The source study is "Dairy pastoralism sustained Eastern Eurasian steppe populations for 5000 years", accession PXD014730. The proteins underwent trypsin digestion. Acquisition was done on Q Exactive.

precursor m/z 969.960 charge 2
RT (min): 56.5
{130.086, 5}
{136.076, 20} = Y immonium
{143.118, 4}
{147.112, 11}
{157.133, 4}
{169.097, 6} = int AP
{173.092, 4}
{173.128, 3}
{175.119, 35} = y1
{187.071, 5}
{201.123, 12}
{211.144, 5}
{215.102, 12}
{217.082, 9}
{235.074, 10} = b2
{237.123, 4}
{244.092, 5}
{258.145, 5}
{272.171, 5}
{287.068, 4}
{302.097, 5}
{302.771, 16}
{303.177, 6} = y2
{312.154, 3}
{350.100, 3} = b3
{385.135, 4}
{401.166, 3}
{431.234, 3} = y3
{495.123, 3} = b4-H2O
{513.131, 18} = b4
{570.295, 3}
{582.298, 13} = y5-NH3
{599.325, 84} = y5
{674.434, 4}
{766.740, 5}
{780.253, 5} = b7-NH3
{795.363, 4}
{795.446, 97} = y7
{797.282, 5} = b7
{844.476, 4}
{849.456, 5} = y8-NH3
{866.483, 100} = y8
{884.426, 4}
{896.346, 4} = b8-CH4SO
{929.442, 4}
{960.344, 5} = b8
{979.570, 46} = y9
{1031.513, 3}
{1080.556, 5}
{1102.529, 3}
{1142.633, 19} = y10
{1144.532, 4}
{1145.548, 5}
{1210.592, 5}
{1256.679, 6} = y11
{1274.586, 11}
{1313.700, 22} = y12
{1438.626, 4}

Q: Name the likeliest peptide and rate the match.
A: M(ox)SDM(diox)LGNYIAPVPAQQR (90%)